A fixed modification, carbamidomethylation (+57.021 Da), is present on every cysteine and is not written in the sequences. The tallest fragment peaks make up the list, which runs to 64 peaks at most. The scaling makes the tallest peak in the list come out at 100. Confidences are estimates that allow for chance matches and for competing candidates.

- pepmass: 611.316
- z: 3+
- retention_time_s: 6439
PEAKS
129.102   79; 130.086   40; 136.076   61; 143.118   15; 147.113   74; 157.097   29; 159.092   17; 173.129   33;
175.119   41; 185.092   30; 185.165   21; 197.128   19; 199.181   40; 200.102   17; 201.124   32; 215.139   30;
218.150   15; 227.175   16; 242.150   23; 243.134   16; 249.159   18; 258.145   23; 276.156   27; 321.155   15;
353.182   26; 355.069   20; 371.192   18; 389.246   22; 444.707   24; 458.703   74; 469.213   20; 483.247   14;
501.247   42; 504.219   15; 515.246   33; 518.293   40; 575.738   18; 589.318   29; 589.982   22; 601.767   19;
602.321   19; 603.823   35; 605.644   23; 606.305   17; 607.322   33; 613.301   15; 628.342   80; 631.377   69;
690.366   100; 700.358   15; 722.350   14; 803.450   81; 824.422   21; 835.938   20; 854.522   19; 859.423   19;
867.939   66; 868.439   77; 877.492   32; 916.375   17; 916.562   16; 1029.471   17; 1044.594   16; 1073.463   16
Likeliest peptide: PSFTHAM(+15.99)QLLTAEIEK
Certainty: very strong, 99%
Formula: C81H130N20O26S | Matched intensity: 53% | Cleavages seen: 11 of 15 | Protein's organism: Homo sapiens | Precursor neutral mass: 1830.926 Da | Stretches of unproven order: F3-A6, A12-E13
Peak assignments: 147.113 (y1), 276.156 (y2), 589.318 (y5), 690.366 (y6), 803.450 (y7), 1044.594 (y9), 824.422 (y14++), 867.939 (y15++), 185.092 (b2), 321.155 (b6++), 458.703 (b8++), 515.246 (b9++), 722.350 (b13++), 129.102 (y1-H2O), 130.086 (y1-NH3), 258.145 (y2-H2O), 835.938 (y15-CH4SO++), 859.423 (y15-NH3++), 613.301 (b11-H2O++), 157.097 (a2), 589.982 (precursor-CH4SO+++), 605.644 (precursor-NH3+++), 197.128 (internal-LT-H2O), 199.181 (internal-LL-CO), 215.139 (internal-LT), 227.175 (internal-LL), 242.150 (internal-QL), 243.134 (internal-EI), 868.439 (y15++ isotope)

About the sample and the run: The sample originates from Homo sapiens. Sample details: material: glioblastoma cell line cells. Precursors were fragmented using HCD.